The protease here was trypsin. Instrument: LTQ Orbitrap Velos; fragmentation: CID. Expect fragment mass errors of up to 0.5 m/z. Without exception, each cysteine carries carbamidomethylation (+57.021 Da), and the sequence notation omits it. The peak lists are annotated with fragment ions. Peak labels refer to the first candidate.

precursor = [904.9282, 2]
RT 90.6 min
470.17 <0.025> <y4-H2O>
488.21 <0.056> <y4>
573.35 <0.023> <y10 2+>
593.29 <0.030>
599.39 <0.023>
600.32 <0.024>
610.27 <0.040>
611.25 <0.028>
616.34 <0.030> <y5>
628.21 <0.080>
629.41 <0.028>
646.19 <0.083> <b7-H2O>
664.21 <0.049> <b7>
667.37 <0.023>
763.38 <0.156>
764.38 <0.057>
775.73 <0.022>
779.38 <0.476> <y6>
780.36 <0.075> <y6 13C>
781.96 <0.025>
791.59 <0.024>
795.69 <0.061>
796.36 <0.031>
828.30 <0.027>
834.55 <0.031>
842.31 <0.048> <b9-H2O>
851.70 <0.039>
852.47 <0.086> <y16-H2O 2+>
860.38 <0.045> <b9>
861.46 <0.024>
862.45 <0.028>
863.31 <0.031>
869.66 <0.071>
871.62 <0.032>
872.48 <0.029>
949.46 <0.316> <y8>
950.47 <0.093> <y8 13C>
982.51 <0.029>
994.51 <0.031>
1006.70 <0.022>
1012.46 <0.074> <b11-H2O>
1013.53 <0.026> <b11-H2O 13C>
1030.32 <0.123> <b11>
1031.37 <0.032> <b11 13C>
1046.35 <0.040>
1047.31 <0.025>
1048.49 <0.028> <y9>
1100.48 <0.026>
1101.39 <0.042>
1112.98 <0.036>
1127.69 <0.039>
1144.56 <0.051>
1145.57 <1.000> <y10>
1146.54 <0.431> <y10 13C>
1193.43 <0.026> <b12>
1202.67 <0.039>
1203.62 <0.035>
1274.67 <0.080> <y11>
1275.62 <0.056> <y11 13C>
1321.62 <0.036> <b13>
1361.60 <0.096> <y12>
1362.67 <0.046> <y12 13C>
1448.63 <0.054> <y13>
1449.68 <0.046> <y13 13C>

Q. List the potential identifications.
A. SDSASSEPVGIYQGFEK[Label:13C(6)15N(2)], probability 99%